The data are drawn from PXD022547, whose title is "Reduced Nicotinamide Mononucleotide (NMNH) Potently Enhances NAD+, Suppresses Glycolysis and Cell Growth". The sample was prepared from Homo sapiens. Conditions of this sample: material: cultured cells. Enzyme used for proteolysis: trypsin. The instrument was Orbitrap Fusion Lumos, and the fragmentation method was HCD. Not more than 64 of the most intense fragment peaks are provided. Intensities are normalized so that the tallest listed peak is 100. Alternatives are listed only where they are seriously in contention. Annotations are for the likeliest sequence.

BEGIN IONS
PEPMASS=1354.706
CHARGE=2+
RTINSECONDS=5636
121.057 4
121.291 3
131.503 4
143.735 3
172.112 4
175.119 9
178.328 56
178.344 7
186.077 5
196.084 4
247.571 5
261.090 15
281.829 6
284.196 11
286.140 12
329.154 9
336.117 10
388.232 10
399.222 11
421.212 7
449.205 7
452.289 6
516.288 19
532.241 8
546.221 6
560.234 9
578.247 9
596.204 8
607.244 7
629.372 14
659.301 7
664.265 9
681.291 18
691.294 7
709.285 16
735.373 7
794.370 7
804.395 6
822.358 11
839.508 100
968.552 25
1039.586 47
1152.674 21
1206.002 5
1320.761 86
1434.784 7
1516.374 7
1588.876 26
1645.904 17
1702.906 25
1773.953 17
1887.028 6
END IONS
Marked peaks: y(1) +R = 175.119 | y(3) +NV = 388.232 | y(4) +Q = 516.288 | y(5) +I = 629.372 | y(7) +PL = 839.508 | y(8) +E = 968.552 | y(9) +A = 1039.586 | y(10) +L = 1152.674 | y(12) +PA = 1320.761 | y(15) +PGN = 1588.876 | y(16) +G = 1645.904 | y(17) +G = 1702.906 | y(18) +A = 1773.953 | y(19) +I = 1887.028 | b(2) +ME = 261.090 | b(5) +YDG = 596.204 | b(6) +I = 709.285 | b(7) +L = 822.358 | a(6) = 681.291 | a(7) = 794.370 | int GIL = 284.196 | int DGI = 286.140 | int YDG = 336.117 | int DGIL = 399.222 | int YDGI = 449.205 | int PLIQ = 452.289
Ranked matches:
1. MEYDGILIAGGPGNPALAEPLIQNVR, 0.99
Mods: none | Chemical formula: C120H194N32O37S | Calculated monoisotopic mass: 2707.4003 Da | Share of listed intensity explained: 72% | Bonds covered: 17 of 25 | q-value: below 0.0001 | From protein: Carbamoyl-phosphate synthase [ammonia], mitochondrial (CPS1, P31327) | Precursor neutral mass: 2707.397 Da